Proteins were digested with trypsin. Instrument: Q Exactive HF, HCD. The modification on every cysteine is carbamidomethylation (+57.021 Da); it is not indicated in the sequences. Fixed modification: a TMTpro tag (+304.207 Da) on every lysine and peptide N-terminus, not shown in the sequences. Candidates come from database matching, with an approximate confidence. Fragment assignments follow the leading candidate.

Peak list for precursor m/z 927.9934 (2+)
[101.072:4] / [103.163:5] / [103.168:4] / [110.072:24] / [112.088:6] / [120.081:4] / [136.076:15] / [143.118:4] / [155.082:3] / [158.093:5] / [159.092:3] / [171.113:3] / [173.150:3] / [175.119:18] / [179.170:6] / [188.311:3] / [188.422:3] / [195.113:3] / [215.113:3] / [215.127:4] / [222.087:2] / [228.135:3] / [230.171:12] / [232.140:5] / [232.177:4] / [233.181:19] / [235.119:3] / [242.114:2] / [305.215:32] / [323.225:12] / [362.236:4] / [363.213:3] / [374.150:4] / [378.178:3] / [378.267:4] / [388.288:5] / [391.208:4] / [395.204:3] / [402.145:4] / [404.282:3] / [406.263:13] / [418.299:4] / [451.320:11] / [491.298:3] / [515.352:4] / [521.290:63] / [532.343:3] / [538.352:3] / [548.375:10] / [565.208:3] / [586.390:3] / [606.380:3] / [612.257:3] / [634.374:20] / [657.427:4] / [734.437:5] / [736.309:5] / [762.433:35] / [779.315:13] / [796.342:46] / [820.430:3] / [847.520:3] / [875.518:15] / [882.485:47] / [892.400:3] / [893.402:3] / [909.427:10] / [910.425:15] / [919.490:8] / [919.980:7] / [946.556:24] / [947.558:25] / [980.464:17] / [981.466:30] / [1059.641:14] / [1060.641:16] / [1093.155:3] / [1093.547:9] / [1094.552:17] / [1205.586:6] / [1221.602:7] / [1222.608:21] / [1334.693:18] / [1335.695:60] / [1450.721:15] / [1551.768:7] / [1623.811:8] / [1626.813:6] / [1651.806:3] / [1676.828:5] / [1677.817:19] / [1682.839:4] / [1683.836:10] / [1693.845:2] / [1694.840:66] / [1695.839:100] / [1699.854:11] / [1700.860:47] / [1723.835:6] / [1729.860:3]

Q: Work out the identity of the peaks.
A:
y1 +R 175.12
y2 +G 232.14
y3 +Y 395.20
y5 +GC 612.26
y7 +PS 796.34
y8 +L 909.43
y9 +A 980.46
y10 +I 1093.55
y11 +Q 1221.60
y12 +I 1334.69
b1 +T 406.26
b2 +D 521.29
b3 +I 634.37
b4 +Q 762.43
b5 +I 875.52
b6 +A 946.56
b7 +L 1059.64
y1-NH3 158.09
y2-NH3 215.11
y3-NH3 378.18
y7-NH3 779.32
y8-NH3 892.40
a1 378.27
a3 606.38
a4 734.44
a5 847.52
internal-PSG 242.11
internal-PSGC 402.15
internal-PSGCY 565.21
immonium Q 101.07
immonium R-NH3 112.09
immonium Y 136.08
tag ion 305.22
y8-NH3 isotope 893.40
b6 isotope 947.56
b7 isotope 1060.64

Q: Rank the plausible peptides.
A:
1) TDIQIALPSGCYGR | 0.99

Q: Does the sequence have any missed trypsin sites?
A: None present.

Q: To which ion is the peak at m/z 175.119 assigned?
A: That's y1 at m/z 175.119, in other words the last residue (R), charge 1+.

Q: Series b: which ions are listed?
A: b1, b2, b3, b4, b5, b6 and b7.

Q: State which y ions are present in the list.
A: y1, y2, y3, y5, y7, y8, y9, y10, y11 and y12.